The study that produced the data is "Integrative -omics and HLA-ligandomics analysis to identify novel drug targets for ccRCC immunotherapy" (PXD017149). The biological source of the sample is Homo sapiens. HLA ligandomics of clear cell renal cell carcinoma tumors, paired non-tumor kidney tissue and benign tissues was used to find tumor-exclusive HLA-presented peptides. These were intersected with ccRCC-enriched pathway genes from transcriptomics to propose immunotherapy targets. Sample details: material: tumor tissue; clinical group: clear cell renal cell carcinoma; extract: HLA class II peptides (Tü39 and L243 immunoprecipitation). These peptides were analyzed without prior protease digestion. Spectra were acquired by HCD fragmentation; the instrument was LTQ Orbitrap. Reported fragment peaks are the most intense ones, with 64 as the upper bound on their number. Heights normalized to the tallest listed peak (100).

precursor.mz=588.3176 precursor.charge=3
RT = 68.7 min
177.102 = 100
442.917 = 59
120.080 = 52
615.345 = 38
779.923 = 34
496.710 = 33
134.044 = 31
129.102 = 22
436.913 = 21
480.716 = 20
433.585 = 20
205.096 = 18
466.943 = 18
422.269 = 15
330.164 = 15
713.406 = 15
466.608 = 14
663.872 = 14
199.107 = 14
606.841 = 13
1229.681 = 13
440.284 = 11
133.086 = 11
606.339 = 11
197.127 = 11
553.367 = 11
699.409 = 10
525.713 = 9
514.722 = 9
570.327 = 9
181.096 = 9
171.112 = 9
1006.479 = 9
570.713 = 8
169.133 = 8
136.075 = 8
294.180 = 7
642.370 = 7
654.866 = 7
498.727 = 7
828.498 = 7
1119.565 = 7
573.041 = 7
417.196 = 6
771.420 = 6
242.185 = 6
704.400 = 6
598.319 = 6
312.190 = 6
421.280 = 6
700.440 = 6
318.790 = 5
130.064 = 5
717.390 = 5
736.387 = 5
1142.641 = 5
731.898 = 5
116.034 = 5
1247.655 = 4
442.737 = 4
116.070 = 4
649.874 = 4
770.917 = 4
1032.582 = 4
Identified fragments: y1 +D 134.044; y3 +PV 330.164; y4 +S 417.196; y9 1006.479; y10 +I 1119.565; y11 +K 1247.655; y14++ +PTI 779.923; b2 +GF 205.096; b9 1032.582; b13++ 717.390; y1-H2O 116.034; y14-H2O++ 770.917; a2 177.102; int(PTI-H2O) 294.180; int(PTI) 312.190; int(PTIK) 440.284; int(PTIKI) 553.367; int(PTIKIF) 700.440; imm. F 120.080; y14-H2O++ M+1 771.420
Shortlist:
1. GFPTIKIFQKGESPVD [confident]
Error: +0.5 ppm; Share of listed intensity explained: 39%; Bonds covered: 8 of 15; Protein: Protein disulfide-isomerase A6 (PDIA6, Q15084); Measured neutral mass: 1761.931 Da